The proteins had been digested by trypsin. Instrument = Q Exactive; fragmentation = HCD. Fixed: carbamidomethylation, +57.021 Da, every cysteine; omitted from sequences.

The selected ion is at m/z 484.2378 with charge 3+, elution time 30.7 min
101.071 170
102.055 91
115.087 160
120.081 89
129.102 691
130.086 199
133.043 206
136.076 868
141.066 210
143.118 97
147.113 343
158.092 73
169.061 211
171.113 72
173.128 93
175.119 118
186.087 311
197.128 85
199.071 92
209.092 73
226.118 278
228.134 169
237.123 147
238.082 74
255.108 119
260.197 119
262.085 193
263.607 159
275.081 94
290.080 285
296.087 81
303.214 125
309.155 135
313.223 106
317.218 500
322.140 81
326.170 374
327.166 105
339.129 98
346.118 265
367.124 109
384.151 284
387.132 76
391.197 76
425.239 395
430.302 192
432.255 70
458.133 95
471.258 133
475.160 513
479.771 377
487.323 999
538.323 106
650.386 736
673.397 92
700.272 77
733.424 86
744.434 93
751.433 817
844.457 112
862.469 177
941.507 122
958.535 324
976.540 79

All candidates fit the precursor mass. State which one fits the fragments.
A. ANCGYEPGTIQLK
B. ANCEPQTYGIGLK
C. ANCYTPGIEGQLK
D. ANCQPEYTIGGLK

Choice B, ANCEPQTYGIGLK. Matched b and y fragment ions: 4 for A, 12 for B, 5 for C and 8 for D.

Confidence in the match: 0.99
Fragment matches:
101.071 Q immonium
102.055 E immonium
129.102 y1-H2O
130.086 y1-NH3
133.043 C(cam) immonium
136.076 Y immonium
143.118 internal-GI-CO
147.113 y1
158.092 a2
169.061 b2-NH3
171.113 internal-GI
186.087 b2
226.118 internal-PQ
228.134 internal-GIG
260.197 y2
262.085 internal-CE-CO
275.081 internal-NC
290.080 internal-CE
309.155 internal-PQT-H2O
317.218 y3
322.140 internal-TYG
327.166 internal-PQT
346.118 b3
387.132 internal-CEP
391.197 internal-YGIG
430.302 y4
458.133 b4-NH3
475.160 b4
479.771 y9-H2O(2+)
487.323 y5
650.386 y6
700.272 b6
733.424 y7-H2O
751.433 y7
862.469 y8-NH3
958.535 y9-H2O
976.540 y9